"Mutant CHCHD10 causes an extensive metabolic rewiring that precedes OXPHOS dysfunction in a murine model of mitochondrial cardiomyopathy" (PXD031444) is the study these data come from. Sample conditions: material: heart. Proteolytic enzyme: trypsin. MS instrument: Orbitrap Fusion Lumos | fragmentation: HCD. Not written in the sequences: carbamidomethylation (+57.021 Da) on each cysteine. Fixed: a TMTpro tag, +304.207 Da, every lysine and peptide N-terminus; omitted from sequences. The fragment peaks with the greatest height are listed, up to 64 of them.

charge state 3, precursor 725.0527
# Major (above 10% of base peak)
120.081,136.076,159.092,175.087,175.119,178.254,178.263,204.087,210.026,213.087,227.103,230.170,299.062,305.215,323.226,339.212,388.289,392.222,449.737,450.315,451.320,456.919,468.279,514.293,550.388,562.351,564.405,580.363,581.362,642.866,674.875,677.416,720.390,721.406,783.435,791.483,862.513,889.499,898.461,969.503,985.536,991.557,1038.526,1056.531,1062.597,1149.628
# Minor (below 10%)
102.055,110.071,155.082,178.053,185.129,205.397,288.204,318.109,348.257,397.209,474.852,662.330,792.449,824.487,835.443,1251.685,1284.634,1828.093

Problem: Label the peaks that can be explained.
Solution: 451.320 (y1), 580.363 (y2), 677.416 (y3), 339.212 (y3²⁺), 792.449 (y4), 889.499 (y5), 468.279 (b1), 581.362 (b2), 783.435 (b3), 898.461 (b4), 969.503 (b5), 1056.531 (b6), 1284.634 (b8), 562.351 (y2-H2O), 1038.526 (b6-H2O), 213.087 (PD internal), 227.103 (EP internal), 318.109 (W(ox)D internal), 102.055 (Imm-E), 136.076 (Imm-Y), 159.092 (Imm-W), 305.215 (cleaved tag)

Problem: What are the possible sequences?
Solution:
* YLW(ox)DASVEPDPEK [0.90]

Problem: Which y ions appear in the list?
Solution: y1, y2, y3, y4 and y5.